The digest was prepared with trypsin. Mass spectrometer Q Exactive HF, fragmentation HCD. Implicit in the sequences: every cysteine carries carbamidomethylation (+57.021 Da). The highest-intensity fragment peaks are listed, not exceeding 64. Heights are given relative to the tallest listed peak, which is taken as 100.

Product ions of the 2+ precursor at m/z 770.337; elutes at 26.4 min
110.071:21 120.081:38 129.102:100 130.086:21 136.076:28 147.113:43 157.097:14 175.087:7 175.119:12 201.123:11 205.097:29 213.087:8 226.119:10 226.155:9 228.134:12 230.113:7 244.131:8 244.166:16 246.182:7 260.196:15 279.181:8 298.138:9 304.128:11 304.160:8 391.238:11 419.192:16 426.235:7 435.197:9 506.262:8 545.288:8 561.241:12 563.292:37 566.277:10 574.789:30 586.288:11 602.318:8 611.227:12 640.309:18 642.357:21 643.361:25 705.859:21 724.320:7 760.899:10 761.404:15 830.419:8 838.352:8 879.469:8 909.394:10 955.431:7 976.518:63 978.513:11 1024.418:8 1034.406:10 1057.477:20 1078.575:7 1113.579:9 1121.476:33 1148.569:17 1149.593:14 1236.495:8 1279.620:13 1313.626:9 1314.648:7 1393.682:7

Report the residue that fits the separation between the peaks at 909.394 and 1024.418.
Difference 115.024, in line with aspartate (D) (residue mass 115.027).

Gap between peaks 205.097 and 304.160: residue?
The gap equals 99.063 and corresponds to valine (V), which has a residue mass of 99.068.

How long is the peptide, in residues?
14 residues long.

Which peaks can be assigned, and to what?
| m/z | ion |
|---|---|
| 120.08 | imm(F) |
| 129.10 | y1-H2O |
| 130.09 | y1-NH3 |
| 147.11 | y1 |
| 205.10 | b2 |
| 244.13 | y2-H2O |
| 304.16 | b3 |
| 419.19 | b4 |
| 561.24 | y10^2 |
| 611.23 | y5 |
| 724.32 | y6 |
| 838.35 | y7 |
| 909.39 | y8 |
| 1024.42 | y9 |
| 1057.48 | y10-CH4SO |
| 1121.48 | y10 |
| 1236.50 | y11 |

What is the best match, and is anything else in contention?
* FGVDPDANLSDM[Oxidation]DK: almost certain, 99%

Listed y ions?
y1, y5, y6, y7, y8, y9, y10 and y11.

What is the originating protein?
GST C-terminal domain-containing protein (pdam_00007188, A0A3M6USA9, Pocillopora damicornis), residues 134 to 147; it is shared, with other genes numbering 1.

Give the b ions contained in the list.
b2, b3 and b4.

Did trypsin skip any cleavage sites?
The peptide contains none.